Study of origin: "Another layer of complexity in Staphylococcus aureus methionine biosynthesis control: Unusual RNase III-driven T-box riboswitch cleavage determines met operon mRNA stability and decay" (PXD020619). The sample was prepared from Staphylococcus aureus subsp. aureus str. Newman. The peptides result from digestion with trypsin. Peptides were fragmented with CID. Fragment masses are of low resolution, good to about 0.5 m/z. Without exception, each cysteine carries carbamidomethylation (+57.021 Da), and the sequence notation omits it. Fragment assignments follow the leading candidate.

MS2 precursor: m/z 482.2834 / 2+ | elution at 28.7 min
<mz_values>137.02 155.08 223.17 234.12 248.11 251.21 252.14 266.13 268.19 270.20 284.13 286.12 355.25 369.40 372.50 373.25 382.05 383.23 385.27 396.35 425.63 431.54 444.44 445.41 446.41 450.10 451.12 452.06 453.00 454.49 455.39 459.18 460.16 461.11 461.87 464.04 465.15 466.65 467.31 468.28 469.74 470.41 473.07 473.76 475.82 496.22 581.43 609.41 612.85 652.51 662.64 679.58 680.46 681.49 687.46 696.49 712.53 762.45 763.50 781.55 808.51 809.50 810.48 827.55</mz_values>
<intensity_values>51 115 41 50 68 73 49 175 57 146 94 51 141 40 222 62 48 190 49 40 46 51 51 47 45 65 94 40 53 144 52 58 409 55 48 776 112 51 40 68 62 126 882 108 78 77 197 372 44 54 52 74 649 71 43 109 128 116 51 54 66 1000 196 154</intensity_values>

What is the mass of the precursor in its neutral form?
962.552 Da, from (m/z − 1.00728) × 2.

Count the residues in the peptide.
It contains 8 residues.

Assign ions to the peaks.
{"y1": 155.08, "b2-NH3": 251.21, "y2-H2O": 266.13, "b2": 268.19, "y2": 284.13, "y3 or a3": 355.25, "b3": 383.23, "p-H2O(2+)": 473.07, "b4": 496.22, "y5": 581.43, "b5": 609.41, "b6": 680.46, "b6 M+1": 681.49, "y6": 696.49, "b7": 809.50, "b7 M+1": 810.48}

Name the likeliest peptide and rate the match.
{"TR[Label:13C(6)15N(4)]DLLAEK[Label:13C(6)15N(2)]": "very strong"}

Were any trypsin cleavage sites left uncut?
No.